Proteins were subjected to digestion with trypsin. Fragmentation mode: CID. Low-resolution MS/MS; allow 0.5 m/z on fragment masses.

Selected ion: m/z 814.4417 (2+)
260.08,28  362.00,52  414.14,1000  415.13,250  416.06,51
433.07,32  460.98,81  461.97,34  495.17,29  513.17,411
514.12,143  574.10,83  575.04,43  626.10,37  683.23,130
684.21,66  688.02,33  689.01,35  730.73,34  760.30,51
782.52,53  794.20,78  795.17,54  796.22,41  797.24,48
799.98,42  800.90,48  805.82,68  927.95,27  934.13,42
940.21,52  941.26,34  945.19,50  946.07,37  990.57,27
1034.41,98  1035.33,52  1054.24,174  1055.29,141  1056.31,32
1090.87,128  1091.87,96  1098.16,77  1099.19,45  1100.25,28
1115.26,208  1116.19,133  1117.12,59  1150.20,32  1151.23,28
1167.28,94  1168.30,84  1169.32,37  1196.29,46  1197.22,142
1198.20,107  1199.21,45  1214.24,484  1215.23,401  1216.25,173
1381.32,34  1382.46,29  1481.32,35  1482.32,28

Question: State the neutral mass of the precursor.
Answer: 1626.869 Da, found by subtracting 1.00728 from the m/z and multiplying the difference by 2.

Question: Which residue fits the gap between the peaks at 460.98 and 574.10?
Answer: The match is leucine or isoleucine (L/I): gap 113.12, residue mass 113.08.

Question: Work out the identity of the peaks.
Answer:
260.08 y2
362.00 b3
414.14 y4
415.13 y4 M+1
433.07 a4
460.98 b4
461.97 b4 M+1
495.17 y5-H2O
513.17 y5
514.12 y5 M+1
574.10 b5
626.10 y6
683.23 y7
684.21 y7 M+1
688.02 b6
794.20 y8-NH3
940.21 y9
941.26 y9 M+1
945.19 b8
946.07 b8 M+1
1054.24 y10
1055.29 y10 M+1
1115.26 b10
1116.19 b10 M+1
1167.28 y11
1168.30 y11 M+1
1196.29 b11-H2O
1197.22 b11-NH3
1198.20 b11-NH3 M+1
1214.24 b11
1215.23 b11 M+1

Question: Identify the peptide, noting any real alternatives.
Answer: M[Oxidation]VDVLNEQGIVPGIK
Confidence: almost certain

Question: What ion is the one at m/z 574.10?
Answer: The ion b5 gives the peak at m/z 574.10; it corresponds to the first 5 residues (MVDVL), charge 1+.

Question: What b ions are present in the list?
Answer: b3, b4, b5, b6, b8, b10 and b11.